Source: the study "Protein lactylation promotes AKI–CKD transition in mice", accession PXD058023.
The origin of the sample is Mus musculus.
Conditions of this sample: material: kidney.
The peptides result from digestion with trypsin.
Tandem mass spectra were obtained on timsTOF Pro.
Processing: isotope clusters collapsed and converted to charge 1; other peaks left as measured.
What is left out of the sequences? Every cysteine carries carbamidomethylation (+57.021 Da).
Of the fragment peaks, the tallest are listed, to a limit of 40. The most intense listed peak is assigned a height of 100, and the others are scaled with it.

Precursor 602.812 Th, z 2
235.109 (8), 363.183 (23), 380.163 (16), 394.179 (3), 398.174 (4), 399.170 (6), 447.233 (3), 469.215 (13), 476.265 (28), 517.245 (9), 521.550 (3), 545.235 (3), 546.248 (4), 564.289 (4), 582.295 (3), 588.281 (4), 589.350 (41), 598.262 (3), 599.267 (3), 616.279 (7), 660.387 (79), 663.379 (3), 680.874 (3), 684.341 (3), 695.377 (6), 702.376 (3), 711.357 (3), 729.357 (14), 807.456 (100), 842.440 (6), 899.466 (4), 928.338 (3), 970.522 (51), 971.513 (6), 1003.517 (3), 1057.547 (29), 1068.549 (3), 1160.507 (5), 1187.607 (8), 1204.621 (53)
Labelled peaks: 235.109 (b2+); 363.183 (y3+); 380.163 (b3-H2O+); 398.174 (b3+); 476.265 (y4+); 517.245 (a4+); 545.235 (b4+); 588.281 (a5+); 589.350 (y5+); 598.262 (b5-H2O+); 616.279 (b5+); 660.387 (y6+); 711.357 (b6-H2O+); 729.357 (b6+); 807.456 (y7+); 842.440 (b7+); 899.466 (b8+); 970.522 (y8+); 1057.547 (y9+); 1204.621 (p+)
Suggested sequence: FSYFALIGMR (firm, 99%)
Mods: none
Formula: C58H85N13O13S
Calculated monoisotopic mass: 1203.6111 Da
Intensity explained: 85%
Bonds covered: 8 of 9
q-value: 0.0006
Protein match: Inward rectifier potassium channel 16 (Kcnj16, Q9Z307)
Species: Mus musculus